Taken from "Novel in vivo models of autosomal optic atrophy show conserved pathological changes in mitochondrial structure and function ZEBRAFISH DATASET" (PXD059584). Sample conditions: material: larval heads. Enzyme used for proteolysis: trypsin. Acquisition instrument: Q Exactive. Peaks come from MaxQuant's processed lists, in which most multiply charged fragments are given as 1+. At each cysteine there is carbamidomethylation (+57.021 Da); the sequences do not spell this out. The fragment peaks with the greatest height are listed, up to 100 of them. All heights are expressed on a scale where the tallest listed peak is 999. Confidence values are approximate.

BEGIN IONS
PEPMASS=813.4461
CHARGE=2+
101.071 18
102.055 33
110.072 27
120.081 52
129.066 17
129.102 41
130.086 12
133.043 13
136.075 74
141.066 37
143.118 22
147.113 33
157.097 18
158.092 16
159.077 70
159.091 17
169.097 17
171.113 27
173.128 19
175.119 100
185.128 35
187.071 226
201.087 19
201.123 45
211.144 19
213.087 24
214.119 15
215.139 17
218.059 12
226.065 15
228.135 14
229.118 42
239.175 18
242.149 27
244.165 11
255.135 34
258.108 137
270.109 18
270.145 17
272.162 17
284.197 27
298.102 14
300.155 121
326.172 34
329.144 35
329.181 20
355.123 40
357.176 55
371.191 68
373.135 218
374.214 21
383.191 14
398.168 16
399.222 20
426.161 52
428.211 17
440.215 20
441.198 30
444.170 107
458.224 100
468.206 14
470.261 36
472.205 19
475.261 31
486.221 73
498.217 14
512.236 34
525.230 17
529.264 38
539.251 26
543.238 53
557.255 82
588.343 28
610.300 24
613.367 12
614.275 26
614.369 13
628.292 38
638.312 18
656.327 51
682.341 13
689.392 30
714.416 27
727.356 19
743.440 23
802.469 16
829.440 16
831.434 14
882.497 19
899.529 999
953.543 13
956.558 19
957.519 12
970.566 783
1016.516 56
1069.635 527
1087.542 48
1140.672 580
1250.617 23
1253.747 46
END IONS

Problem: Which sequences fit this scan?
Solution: GEADIAVAPLTLTAQR
Confidence in the match: very high

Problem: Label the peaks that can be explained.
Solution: {"101.071": "Q immonium", "102.055": "E immonium", "143.118": "int. AV-CO", "158.092": "y1-NH3+", "159.077": "a2+", "169.097": "int. AP", "171.113": "int. AV", "175.119": "y1+", "185.128": "int. IA", "187.071": "b2+", "201.087": "int. EA", "201.123": "int. DI-CO", "211.144": "int. PL", "215.139": "int. LT", "229.118": "int. DI", "242.149": "int. AVA", "258.108": "b3+", "284.197": "int. IAV", "300.155": "int. ADI", "355.123": "b4-H2O+", "371.191": "int. ADIA", "373.135": "b4+", "374.214": "y3+", "399.222": "int. DIAV", "458.224": "a5+", "468.206": "b5-H2O+", "475.261": "y4+", "486.221": "b5+", "529.264": "a6+", "539.251": "b6-H2O+", "557.255": "b6+", "588.343": "y5+", "638.312": "b7-H2O+", "656.327": "b7+", "689.392": "y6+", "727.356": "b8+", "802.469": "y7+", "882.497": "y8-NH3+", "899.529": "y8+", "953.543": "y9-NH3+", "970.566": "y9+", "1069.635": "y10+", "1140.672": "y11+", "1253.747": "y12+"}

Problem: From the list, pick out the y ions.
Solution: y1, y3, y4, y5, y6, y7, y8, y9, y10, y11 and y12.

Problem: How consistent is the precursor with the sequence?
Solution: Calculated m/z: 813.4465; error: -0.5 ppm.

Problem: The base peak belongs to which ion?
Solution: The signal at m/z 899.529 corresponds to y8+, namely the last 8 residues (PLTLTAQR), charge 1+.